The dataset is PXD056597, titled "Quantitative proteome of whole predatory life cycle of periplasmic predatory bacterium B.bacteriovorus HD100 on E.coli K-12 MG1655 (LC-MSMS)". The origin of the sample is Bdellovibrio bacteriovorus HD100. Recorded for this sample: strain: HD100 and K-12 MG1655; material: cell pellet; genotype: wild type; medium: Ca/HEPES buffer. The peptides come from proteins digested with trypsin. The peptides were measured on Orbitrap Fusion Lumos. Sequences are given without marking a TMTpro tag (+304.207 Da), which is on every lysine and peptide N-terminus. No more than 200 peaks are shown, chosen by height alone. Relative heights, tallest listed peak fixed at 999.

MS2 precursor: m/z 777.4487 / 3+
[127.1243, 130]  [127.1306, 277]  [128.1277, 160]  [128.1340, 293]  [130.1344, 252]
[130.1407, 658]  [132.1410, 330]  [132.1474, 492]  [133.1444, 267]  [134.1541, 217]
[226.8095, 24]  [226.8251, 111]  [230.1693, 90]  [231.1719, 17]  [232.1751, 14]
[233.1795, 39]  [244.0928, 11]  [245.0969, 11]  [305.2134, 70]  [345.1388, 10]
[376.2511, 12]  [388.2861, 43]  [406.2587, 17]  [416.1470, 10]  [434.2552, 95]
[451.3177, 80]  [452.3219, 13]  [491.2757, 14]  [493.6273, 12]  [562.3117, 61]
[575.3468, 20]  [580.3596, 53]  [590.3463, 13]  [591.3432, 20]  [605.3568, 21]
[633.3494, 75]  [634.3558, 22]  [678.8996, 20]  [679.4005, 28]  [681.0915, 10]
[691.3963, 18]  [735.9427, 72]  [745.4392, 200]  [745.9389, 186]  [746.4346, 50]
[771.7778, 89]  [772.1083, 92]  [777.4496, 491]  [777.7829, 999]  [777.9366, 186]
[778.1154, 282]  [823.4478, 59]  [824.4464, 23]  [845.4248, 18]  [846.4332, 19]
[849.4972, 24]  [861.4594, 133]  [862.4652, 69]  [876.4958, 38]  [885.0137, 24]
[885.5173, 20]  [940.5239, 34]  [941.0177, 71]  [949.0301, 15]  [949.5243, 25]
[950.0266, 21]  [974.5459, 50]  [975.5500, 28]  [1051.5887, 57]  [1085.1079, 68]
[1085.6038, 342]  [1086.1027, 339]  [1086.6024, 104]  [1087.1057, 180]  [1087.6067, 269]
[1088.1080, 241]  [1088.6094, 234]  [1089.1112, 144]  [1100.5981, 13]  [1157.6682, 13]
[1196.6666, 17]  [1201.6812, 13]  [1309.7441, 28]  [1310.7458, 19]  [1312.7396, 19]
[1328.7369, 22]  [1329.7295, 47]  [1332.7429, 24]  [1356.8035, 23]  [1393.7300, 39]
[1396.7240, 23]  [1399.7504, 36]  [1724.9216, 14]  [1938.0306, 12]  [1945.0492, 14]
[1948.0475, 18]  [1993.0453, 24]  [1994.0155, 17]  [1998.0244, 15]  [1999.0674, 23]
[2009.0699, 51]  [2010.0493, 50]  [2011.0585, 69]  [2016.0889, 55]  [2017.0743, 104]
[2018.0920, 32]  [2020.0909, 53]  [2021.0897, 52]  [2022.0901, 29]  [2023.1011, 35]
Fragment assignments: 451.3177 y1 | 580.3596 y2 | 823.4478 y4 | 1356.8035 y6 | 678.8996 y6(2+) | 849.4972 y9(2+) | 885.0137 y10(2+) | 590.3463 y10(3+) | 434.2552 b1 | 562.3117 b2 | 633.3494 b3 | 861.4594 b5 | 974.5459 b6 | 691.3963 y3-18 | 876.4958 y10-17(2+) | 745.4392 b8-18(2+) | 406.2587 a1 | 605.3568 a3 | 771.7778 p-17(3+) | 777.4496 p(3+) | 305.2134 cleaved tag | 127.1243 tag reporter | 127.1306 tag reporter | 128.1277 tag reporter | 128.1340 tag reporter | 130.1344 tag reporter | 130.1407 tag reporter | 132.1410 tag reporter | 132.1474 tag reporter | 133.1444 tag reporter | 134.1541 tag reporter | 452.3219 y1 iso1 | 634.3558 b3 iso1 | 679.4005 y6(2+) iso1 | 745.9389 b8-18(2+) iso1 | 746.4346 b8-18(2+) iso2 | 772.1083 p-17(3+) iso1 | 777.7829 p(3+) iso1 | 778.1154 p(3+) iso2 | 824.4464 y4 iso1 | 862.4652 b5 iso1 | 885.5173 y10(2+) iso1 | 975.5500 b6 iso1
Matches: {"EQALDITKNEEK": "65%", "EQALDLTKNEEK": "35%"}
I/L variants: identical fragment masses.
Precursor neutral mass: 2329.324 Da